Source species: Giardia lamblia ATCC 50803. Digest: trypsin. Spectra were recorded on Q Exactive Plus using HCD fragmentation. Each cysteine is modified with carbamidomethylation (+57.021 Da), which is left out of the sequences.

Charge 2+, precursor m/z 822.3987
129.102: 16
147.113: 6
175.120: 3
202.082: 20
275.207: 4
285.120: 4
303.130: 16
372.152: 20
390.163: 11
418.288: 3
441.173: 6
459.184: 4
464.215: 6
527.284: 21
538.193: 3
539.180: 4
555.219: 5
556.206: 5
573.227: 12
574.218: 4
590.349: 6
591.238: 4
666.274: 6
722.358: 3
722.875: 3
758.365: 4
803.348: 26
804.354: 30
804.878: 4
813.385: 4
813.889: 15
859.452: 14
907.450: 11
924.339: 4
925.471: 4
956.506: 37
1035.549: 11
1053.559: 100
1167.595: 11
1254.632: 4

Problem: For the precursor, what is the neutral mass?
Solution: Mass (neutral) 1642.783 Da, computed as (m/z − 1.00728) × 2.

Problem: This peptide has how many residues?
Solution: It contains 16 residues.

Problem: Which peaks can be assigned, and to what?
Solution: 147.113 is y(1); 275.207 is y(2); 590.349 is y(5); 859.452 is y(8); 956.506 is y(9); 1053.559 is y(10); 527.284 is y(10)^2; 1167.595 is y(11); 1254.632 is y(12); 202.082 is b(2); 303.130 is b(3); 390.163 is b(4); 591.238 is b(6); 129.102 is y(1)-18; 1035.549 is y(10)-18; 285.120 is b(3)-18; 372.152 is b(4)-18; 459.184 is b(5)-18; 573.227 is b(6)-18; 813.385 is prec-18^2; 813.889 is prec-17^2; 464.215 is internal PPGPD

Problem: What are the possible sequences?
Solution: SNTSSNPPGPDSDLKK [99%]

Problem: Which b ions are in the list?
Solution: b2, b3, b4 and b6.

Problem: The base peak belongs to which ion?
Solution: m/z 1053.559 is due to y(10), that is, the last 10 residues (PPGPDSDLKK), charge 1+.

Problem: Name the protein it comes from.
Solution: Uncharacterized protein (GL50803_0016478, A8B320, Giardia intestinalis), residues 420 to 435.